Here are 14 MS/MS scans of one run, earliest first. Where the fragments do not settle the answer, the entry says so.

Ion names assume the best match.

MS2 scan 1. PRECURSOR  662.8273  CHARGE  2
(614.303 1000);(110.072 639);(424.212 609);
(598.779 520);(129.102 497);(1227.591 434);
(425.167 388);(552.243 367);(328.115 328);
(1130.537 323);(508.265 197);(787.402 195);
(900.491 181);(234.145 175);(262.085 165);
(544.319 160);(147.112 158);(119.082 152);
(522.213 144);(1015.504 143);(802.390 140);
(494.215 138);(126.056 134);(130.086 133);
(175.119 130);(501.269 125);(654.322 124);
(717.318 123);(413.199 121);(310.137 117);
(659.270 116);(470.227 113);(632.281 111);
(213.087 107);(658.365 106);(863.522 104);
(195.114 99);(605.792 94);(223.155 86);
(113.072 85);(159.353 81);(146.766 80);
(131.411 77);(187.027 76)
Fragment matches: 147.112 [y1] | 234.145 [y2] | 544.319 [y5] | 658.365 [y6] | 787.402 [y7] | 900.491 [y8] | 1015.504 [y9] | 508.265 [y9++] | 1130.537 [y10] | 1227.591 [y11] | 614.303 [y11++] | 195.114 [b2] | 310.137 [b3] | 425.167 [b4] | 129.102 [y1-H2O] | 130.086 [y1-NH3] | 605.792 [y11-NH3++] | 654.322 [precursor-NH3++] | 213.087 [PD internal] | 328.115 [PDD internal]
Top candidate: PPDDIENPRGSK (99%)
Calculated monoisotopic mass: 1323.6419 Da
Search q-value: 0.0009
Organism: Homo sapiens

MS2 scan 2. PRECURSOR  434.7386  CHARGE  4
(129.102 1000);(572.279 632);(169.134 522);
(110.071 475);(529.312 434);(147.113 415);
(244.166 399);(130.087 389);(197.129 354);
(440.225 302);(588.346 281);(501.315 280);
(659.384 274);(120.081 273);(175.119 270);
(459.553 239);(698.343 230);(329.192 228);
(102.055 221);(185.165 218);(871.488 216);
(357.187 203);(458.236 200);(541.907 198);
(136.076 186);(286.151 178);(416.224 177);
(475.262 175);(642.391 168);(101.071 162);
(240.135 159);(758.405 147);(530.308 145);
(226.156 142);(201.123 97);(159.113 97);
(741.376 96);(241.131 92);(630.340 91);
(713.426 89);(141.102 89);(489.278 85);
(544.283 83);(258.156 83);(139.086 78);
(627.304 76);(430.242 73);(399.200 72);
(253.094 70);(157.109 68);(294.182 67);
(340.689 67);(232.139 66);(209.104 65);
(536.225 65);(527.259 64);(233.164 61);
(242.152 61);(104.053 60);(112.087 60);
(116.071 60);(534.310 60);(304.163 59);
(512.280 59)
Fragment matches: 147.113 [y1] | 244.166 [y2] | 630.340 [y5] | 758.405 [y6] | 871.488 [y7] | 534.310 [y9++] | 286.151 [b2] | 357.187 [b3] | 458.236 [b4] | 572.279 [b5] | 129.102 [y1-H2O] | 130.087 [y1-NH3] | 226.156 [y2-H2O] | 242.152 [y4-H2O++] | 741.376 [y6-NH3] | 440.225 [b4-H2O] | 258.156 [a2] | 329.192 [a3] | 430.242 [a4] | 544.283 [a5] | 294.182 [PPV internal] | 101.071 [immonium Q] | 102.055 [immonium E] | 112.087 [immonium R-NH3]
Top candidate: REATNPPVIQEEKPK (99%)
Calculated monoisotopic mass: 1734.9264 Da
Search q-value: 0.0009
Organism: Homo sapiens

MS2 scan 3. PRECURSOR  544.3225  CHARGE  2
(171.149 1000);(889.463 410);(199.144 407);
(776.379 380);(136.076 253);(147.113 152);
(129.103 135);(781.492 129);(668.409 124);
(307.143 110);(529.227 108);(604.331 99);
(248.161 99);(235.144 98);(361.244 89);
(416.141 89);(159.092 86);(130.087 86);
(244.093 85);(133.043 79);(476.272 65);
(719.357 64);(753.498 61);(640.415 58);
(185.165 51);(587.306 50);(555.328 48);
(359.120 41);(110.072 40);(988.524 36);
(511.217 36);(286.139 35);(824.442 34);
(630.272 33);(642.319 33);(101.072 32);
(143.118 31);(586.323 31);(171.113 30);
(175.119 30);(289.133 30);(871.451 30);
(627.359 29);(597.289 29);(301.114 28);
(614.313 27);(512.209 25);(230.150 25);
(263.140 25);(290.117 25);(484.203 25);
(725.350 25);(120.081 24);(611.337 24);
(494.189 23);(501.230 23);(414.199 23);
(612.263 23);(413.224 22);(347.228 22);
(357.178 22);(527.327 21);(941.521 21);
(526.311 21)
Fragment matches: 147.113 [y1] | 307.143 [y2] | 171.113 [b2] | 555.328 [b5] | 668.409 [b6] | 781.492 [b7] | 941.521 [b8] | 129.103 [y1-H2O] | 130.087 [y1-NH3] | 289.133 [y2-H2O] | 290.117 [y2-NH3] | 143.118 [a2] | 527.327 [a5] | 640.415 [a6] | 753.498 [a7] | 133.043 [immonium C(cam)]
Top candidate: GIREVILC(+57.02)K (75%)

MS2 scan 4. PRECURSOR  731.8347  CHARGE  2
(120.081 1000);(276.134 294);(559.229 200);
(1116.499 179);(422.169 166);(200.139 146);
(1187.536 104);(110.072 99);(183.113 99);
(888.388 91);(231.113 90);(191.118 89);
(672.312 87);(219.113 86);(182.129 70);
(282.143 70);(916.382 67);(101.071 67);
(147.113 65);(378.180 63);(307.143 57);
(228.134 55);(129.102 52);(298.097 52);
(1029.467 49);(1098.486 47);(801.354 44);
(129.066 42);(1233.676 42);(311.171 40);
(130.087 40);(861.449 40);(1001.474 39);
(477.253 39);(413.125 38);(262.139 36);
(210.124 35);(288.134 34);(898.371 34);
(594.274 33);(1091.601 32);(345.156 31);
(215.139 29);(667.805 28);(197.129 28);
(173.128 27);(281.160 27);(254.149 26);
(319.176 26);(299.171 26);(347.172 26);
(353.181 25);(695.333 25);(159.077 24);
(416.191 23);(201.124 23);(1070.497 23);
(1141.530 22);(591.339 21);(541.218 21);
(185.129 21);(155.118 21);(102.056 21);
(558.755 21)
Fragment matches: 147.113 [y1] | 262.139 [y2] | 422.169 [y3] | 559.229 [y4] | 672.312 [y5] | 801.354 [y6] | 916.382 [y7] | 1029.467 [y8] | 1116.499 [y9] | 558.755 [y9++] | 1187.536 [y10] | 594.274 [y10++] | 667.805 [y11++] | 129.066 [b2] | 276.134 [b3] | 347.172 [b4] | 129.102 [y1-H2O] | 130.087 [y1-NH3] | 541.218 [y4-H2O] | 898.371 [y7-H2O] | 1098.486 [y9-H2O] | 416.191 [b5-H2O] | 101.071 [a2] | 319.176 [a4] | 159.077 [AS internal] | 173.128 [SL-CO internal] | 183.113 [SL-H2O internal] | 191.118 [AF-CO internal] | 201.124 [SL internal] | 219.113 [AF internal] | 298.097 [HC(+57.02) internal] | 413.125 [HC(+57.02)D internal] | 102.056 [immonium E] | 110.072 [immonium H] | 120.081 [immonium F]
Top candidate: GAFASLS(+27.99)ELHC(+57.02)DK (90%)
Calculated monoisotopic mass: 1461.6558 Da
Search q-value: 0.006

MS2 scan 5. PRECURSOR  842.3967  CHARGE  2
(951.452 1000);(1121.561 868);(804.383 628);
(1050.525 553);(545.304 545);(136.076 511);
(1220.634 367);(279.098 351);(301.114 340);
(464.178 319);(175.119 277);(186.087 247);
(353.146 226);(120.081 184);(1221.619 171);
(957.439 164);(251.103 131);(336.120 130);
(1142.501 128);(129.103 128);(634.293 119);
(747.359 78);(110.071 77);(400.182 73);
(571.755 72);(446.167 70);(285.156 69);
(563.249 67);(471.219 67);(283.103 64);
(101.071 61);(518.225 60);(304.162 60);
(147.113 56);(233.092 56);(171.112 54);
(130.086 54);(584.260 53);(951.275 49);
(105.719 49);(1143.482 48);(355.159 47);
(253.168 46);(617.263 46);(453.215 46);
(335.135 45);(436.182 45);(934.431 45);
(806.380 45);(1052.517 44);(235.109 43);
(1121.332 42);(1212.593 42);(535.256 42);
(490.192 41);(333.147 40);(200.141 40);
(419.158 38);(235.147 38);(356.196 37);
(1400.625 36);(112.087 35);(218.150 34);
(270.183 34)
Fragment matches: 147.113 [y1] | 747.359 [y6] | 804.383 [y7] | 951.452 [y8] | 1050.525 [y9] | 1121.561 [y10] | 1220.634 [y11] | 279.098 [b2] | 336.120 [b3] | 464.178 [b4] | 563.249 [b5] | 634.293 [b6] | 129.103 [y1-H2O] | 130.086 [y1-NH3] | 934.431 [y8-NH3] | 446.167 [b4-H2O] | 617.263 [b6-NH3] | 251.103 [a2] | 535.256 [a5] | 186.087 [GQ internal] | 270.183 [VAV internal] | 356.196 [GQVA internal] | 101.071 [immonium Q] | 120.081 [immonium F] | 136.076 [immonium Y]
Top candidate: YDGQVAVFGS(+27.99)DLQEK (45%)

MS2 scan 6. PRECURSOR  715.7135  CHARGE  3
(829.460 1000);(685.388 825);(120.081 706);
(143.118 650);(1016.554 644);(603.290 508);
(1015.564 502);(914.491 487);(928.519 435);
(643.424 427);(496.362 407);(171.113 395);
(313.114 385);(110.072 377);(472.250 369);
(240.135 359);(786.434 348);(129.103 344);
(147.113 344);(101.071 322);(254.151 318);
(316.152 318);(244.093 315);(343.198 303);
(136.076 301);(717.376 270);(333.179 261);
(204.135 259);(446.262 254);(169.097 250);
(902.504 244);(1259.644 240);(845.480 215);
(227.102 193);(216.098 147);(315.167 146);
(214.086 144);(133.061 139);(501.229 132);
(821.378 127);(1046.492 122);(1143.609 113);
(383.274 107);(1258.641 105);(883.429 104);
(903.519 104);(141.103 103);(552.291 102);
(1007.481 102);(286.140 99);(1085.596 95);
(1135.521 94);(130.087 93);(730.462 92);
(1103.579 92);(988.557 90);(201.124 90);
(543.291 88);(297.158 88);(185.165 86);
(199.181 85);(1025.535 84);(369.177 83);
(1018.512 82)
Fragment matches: 147.113 [y1] | 333.179 [y2] | 446.262 [y3] | 685.388 [y6] | 343.198 [y6++] | 786.434 [y7] | 914.491 [y9] | 383.274 [b3] | 496.362 [b4] | 643.424 [b5] | 730.462 [b6] | 845.480 [b7] | 902.504 [b8] | 1016.554 [b9] | 1103.579 [b10] | 552.291 [b10++] | 129.103 [y1-H2O] | 130.087 [y1-NH3] | 315.167 [y2-H2O] | 316.152 [y2-NH3] | 1025.535 [y10-NH3] | 543.291 [b10-H2O++] | 988.557 [a9] | 240.135 [PAA internal] | 101.071 [immonium Q] | 120.081 [immonium F]
Top candidate: RLLLFSDGNSQGATPAAIE(+57.02)K (75%)

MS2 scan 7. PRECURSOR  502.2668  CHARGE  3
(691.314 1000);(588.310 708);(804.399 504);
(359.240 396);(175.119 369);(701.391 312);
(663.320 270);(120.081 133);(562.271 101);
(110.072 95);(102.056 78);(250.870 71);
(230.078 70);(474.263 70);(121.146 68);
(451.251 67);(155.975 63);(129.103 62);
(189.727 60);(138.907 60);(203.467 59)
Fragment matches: 175.119 [y1] | 359.240 [y3] | 474.263 [y4] | 588.310 [y5] | 701.391 [y6] | 562.271 [b4] | 691.314 [b5] | 804.399 [b6] | 230.078 [ND internal] | 102.056 [immonium E]
Top candidate: (+27.99)-NKYQELINDIAR (85%)
Calculated monoisotopic mass: 1503.7682 Da
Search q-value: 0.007
Organism: Homo sapiens

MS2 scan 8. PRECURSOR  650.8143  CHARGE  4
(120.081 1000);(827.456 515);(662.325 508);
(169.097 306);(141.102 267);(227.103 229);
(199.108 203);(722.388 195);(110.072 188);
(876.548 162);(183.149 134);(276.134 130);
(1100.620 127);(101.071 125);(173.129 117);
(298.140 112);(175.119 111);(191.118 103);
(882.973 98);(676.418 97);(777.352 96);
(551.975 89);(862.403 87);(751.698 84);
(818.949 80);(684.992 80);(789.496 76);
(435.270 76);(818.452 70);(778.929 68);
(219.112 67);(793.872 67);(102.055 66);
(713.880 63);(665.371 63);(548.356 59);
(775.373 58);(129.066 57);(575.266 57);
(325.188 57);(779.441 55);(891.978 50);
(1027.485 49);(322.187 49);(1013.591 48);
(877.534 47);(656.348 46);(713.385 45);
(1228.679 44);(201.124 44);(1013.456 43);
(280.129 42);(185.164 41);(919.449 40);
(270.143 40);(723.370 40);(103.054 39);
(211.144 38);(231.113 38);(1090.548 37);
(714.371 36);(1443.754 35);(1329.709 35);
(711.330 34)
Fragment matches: 175.119 [y1] | 322.187 [y2] | 662.325 [y5] | 777.352 [y6] | 775.373 [b8-H2O] | 102.055 [immonium E] | 110.072 [immonium H] | 120.081 [immonium F]
Top candidate: GTFASLSELHC(+57.02)DRLHVDPENFR (55%)

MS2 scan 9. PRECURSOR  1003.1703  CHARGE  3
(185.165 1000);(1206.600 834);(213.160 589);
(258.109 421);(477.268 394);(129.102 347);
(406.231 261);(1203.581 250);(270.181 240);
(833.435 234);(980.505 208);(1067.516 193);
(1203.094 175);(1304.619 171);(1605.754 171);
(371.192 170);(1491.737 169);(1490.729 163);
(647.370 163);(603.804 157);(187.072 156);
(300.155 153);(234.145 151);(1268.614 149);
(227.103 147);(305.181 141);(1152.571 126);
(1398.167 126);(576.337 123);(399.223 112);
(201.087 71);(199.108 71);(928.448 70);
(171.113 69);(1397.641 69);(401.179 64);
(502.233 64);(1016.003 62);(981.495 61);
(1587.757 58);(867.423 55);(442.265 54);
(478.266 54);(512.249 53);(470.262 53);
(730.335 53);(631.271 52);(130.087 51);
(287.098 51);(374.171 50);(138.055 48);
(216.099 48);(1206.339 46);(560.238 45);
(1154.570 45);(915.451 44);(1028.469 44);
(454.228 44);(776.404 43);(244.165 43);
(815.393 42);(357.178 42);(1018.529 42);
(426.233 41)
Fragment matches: 234.145 [y2] | 305.181 [y3] | 406.231 [y4] | 477.268 [y5] | 776.404 [y8] | 833.435 [y9] | 980.505 [y10] | 1206.600 [y12] | 603.804 [y12++] | 1490.729 [y15] | 1605.754 [y16] | 867.423 [y17++] | 1067.516 [y21++] | 1152.571 [y23++] | 1203.094 [y24++] | 1268.614 [y25++] | 213.160 [b2] | 270.181 [b3] | 399.223 [b4] | 470.262 [b5] | 129.102 [y1-H2O] | 130.087 [y1-NH3] | 1587.757 [y16-H2O] | 185.165 [a2] | 442.265 [a5] | 171.113 [LG internal] | 187.072 [GE internal] | 199.108 [PE-CO internal] | 201.087 [EA internal] | 216.099 [SQ internal] | 227.103 [PE internal] | 258.109 [GEA internal] | 287.098 [N(+0.98)GN internal] | 300.155 [LGE internal] | 357.178 [GDAI internal] | 371.192 [LGEA internal] | 374.171 [PEF internal] | 401.179 [SQNA internal] | 454.228 [NLPE internal] | 1491.737 [y15 iso1]
Top candidate: VLGEAMTGISQNAKN(+0.98)GNLPEFGDAIATASK as its M+2 isotope (50%); VLGEAMTGISQNAKNGN(+0.98)LPEFGDAIATASK as its M+2 isotope (40%)
Organism: Mus musculus

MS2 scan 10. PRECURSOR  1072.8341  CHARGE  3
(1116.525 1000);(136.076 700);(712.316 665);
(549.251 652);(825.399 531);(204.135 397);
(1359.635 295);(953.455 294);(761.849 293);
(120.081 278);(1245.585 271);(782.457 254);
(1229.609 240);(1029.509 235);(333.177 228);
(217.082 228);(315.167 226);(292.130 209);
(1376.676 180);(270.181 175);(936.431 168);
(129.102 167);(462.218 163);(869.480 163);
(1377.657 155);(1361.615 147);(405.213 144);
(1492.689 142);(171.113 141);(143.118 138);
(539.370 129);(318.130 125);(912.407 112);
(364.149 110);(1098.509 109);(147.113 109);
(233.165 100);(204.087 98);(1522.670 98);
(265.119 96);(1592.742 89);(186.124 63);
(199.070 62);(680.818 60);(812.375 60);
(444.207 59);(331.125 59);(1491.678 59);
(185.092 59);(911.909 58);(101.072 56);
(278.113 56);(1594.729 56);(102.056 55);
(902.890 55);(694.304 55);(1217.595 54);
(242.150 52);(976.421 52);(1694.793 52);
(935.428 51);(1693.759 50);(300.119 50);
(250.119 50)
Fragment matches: 147.113 [y1] | 204.135 [y2] | 333.177 [y3] | 462.218 [y4] | 549.251 [y5] | 712.316 [y6] | 825.399 [y7] | 953.455 [y8] | 1229.609 [y10] | 1376.676 [y11] | 1491.678 [y12] | 1592.742 [y13] | 171.113 [b2] | 270.181 [b3] | 539.370 [b5] | 782.457 [b7] | 869.480 [b8] | 1029.509 [b9] | 1245.585 [b11] | 1359.635 [b12] | 1522.670 [b13] | 761.849 [b13++] | 812.375 [b14++] | 1377.657 [b23++] | 129.102 [y1-H2O] | 186.124 [y2-H2O] | 315.167 [y3-H2O] | 444.207 [y4-H2O] | 694.304 [y6-H2O] | 936.431 [y8-NH3] | 1098.509 [y9-H2O] | 911.909 [b16-NH3++] | 143.118 [a2] | 1217.595 [a11] | 199.070 [ES-H2O internal] | 217.082 [ES internal] | 242.150 [QL internal] | 250.119 [NY-CO internal] | 265.119 [YT internal] | 278.113 [NY internal] | 292.130 [YQ internal] | 300.119 [TTD-H2O internal] | 318.130 [TTD internal] | 331.125 [NES internal] | 364.149 [TDF internal] | 405.213 [IYQ internal] | 101.072 [immonium Q] | 102.056 [immonium E] | 120.081 [immonium F] | 136.076 [immonium Y] | 912.407 [b16-NH3++ iso1] | 1492.689 [y12 iso1]
Top candidate: GLVLRNESC(+57.02)SENYTTDFIYQLYSEEGK as its M+1 isotope (99%)
Calculated monoisotopic mass: 3214.4765 Da
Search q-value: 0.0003
Organism: Homo sapiens

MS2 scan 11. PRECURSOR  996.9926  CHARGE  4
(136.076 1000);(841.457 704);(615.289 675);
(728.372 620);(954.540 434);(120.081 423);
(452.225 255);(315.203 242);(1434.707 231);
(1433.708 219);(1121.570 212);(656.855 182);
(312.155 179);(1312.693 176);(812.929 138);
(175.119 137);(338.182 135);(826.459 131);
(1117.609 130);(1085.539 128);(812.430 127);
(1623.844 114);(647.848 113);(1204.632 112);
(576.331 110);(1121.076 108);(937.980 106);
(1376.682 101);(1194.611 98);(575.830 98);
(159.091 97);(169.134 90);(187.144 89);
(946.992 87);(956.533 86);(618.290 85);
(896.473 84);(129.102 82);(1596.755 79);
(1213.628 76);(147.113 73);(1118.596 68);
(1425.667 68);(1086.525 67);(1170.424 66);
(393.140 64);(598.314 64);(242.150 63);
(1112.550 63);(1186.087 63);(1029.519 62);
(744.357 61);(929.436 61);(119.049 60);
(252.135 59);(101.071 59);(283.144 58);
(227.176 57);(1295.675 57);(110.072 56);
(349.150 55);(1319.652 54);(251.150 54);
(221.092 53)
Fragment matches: 175.119 [y1] | 338.182 [y2] | 452.225 [y3] | 615.289 [y4] | 728.372 [y5] | 841.457 [y6] | 954.540 [y7] | 1117.609 [y8] | 1204.632 [y9] | 1319.652 [y10] | 1376.682 [y11] | 1433.708 [y12] | 1596.755 [y13] | 242.150 [b2] | 826.459 [b6] | 1085.539 [b9] | 1213.628 [b10] | 1312.693 [b11] | 656.855 [b11++] | 1623.844 [b14] | 812.430 [b14++] | 896.473 [b16++] | 946.992 [b17++] | 1121.076 [b20++] | 1194.611 [b21++] | 598.314 [b10-H2O++] | 1295.675 [b11-NH3] | 647.848 [b11-H2O++] | 937.980 [b17-H2O++] | 1112.550 [b20-NH3++] | 1186.087 [b21-NH3++] | 1425.667 [b26-NH3++] | 101.071 [a1] | 221.092 [YG internal] | 227.176 [II internal] | 312.155 [PVD internal] | 349.150 [YGQ internal] | 393.140 [YGGD internal] | 618.290 [PATYGQ internal] | 120.081 [immonium F] | 136.076 [immonium Y] | 159.091 [immonium W] | 812.929 [b14++ iso1] | 1121.570 [b20++ iso1] | 1434.707 [y12 iso1]
Top candidate: QIWRIEGSDKVPVDPATYGQFYGGDSYIILYNYR as its M+1 isotope (85%); QIWRIEGSDKVPVDPATYGQ(+0.98)FYGGDSYIILYNYR (15%)
The extra dalton could be deamidation or an isotope peak.
Calculated monoisotopic mass: 3982.9530 Da
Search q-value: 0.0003
Organism: Bos taurus

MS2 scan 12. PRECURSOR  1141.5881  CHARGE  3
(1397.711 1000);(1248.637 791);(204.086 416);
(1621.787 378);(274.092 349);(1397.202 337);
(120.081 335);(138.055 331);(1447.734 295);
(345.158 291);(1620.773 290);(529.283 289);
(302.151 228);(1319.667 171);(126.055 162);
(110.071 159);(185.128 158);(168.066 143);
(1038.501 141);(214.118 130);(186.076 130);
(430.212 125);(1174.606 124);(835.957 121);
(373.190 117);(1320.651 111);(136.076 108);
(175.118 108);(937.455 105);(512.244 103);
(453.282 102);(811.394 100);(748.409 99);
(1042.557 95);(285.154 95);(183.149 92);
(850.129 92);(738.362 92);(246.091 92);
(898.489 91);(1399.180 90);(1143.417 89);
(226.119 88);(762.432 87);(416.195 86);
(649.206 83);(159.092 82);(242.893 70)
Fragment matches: 175.118 [y1] | 738.362 [y6] | 937.455 [y8] | 1038.501 [y9] | 1248.637 [y11] | 1319.667 [y12] | 1397.202 [y24++] | 185.128 [b2] | 529.283 [b5] | 512.244 [b5-NH3] | 1042.557 [b18-H2O++] | 285.154 [AVN internal] | 302.151 [PGF internal] | 345.158 [VNM internal] | 373.190 [PGFA internal] | 416.195 [AVNM internal] | 110.071 [immonium H] | 120.081 [immonium F] | 136.076 [immonium Y] | 1397.711 [y24++ iso1]
Top candidate: LAVNMVPFPRLHFFMPGFAPLTAQGSQQYR as its M+2 isotope (85%)
Calculated monoisotopic mass: 3419.7424 Da
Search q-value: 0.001

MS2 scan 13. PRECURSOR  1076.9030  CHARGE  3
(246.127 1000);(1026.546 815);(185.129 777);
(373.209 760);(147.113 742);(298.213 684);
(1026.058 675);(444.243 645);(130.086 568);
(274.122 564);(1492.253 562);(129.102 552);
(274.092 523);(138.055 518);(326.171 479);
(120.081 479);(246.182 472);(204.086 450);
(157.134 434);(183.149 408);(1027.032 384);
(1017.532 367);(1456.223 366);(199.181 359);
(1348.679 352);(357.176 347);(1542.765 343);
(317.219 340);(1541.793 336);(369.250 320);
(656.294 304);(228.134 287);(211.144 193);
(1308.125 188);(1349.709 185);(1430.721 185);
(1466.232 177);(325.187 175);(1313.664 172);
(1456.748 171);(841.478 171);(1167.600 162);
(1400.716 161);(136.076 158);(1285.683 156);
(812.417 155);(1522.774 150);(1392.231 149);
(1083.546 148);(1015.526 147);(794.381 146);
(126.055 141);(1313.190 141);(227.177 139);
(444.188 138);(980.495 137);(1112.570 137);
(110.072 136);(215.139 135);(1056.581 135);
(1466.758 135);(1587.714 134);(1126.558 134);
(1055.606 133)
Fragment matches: 147.113 [y1] | 246.182 [y2] | 317.219 [y3] | 1026.058 [y17++] | 1083.546 [y18++] | 1313.190 [y23++] | 1348.679 [y24++] | 185.129 [b2] | 298.213 [b3] | 369.250 [b4] | 129.102 [y1-H2O] | 130.086 [y1-NH3] | 1017.532 [y17-NH3++] | 1456.748 [y26-H2O++] | 980.495 [b18-NH3++] | 157.134 [a2] | 357.176 [LAGN(+0.98) internal] | 120.081 [immonium F] | 136.076 [immonium Y]
Top candidate: ALLAYAFALAGN(+0.98)QERRTEVLTSLYEEAVK as its M+1 isotope (70%); ALLAYAFALAGNQ(+0.98)ERRTEVLTSLYEEAVK as its M+1 isotope (5%)

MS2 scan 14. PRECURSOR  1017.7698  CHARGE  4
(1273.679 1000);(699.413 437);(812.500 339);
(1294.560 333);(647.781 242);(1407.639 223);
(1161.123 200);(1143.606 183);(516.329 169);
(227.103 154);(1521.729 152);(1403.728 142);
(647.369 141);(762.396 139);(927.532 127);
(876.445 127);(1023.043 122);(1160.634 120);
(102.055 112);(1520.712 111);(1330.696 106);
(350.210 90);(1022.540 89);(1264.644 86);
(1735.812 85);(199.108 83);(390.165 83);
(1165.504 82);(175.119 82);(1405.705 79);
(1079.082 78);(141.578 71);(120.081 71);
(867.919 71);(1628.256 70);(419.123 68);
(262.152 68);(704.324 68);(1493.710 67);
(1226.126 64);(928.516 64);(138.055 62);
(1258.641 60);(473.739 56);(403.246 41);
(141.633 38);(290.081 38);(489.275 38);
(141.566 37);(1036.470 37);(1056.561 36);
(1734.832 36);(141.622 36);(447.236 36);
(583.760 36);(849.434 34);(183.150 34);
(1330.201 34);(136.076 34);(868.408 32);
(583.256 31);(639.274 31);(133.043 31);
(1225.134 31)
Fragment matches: 175.119 [y1] | 262.152 [y2] | 489.275 [y4] | 699.413 [y6] | 350.210 [y6++] | 812.500 [y7] | 927.532 [y8] | 1056.561 [y9] | 1143.606 [y10] | 1258.641 [y11] | 1022.540 [y18++] | 1079.082 [y19++] | 1160.634 [y20++] | 1225.134 [y21++] | 1273.679 [y22++] | 849.434 [y22+++] | 1330.201 [y23++] | 403.246 [b3] | 516.329 [b4] | 647.369 [b5] | 762.396 [b6] | 876.445 [b7] | 1036.470 [b8] | 1165.504 [b9] | 583.256 [b9++] | 1294.560 [b10] | 647.781 [b10++] | 1407.639 [b11] | 704.324 [b11++] | 1520.712 [b12] | 1264.644 [y22-H2O++] | 120.081 [b2-NH3++] | 639.274 [b10-NH3++] | 199.108 [PE-CO internal] | 227.103 [PE internal] | 290.081 [C(+57.02)E internal] | 390.165 [PEY internal] | 419.123 [C(+57.02)EE internal] | 102.055 [immonium E] | 133.043 [immonium C(cam)] | 136.076 [immonium Y] | 583.760 [b9++ iso1] | 1023.043 [y18++ iso1] | 1330.696 [y23++ iso1] | 1521.729 [b12 iso1]
Top candidate: RVFIMDNC(+57.02)EELIPEYLNFIRGVVDSEDLPLNISR as its M+2 isotope (99%)
Calculated monoisotopic mass: 4065.0340 Da
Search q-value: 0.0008

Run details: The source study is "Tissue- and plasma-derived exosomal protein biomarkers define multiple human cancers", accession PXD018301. Species listed for the study: Homo sapiens and Mus musculus. The study profiles the proteome of exosomes and exomeres from cancer cell lines, tissue explants, plasma and other bodily fluids to find pan-exosome markers and cancer-specific exosomal protein biomarkers. Sample conditions: material: exosomes from cell culture supernatant; extract: sequential ultracentrifugation, tryptic digest. The digesting enzyme was trypsin. Fragment ions were generated by HCD.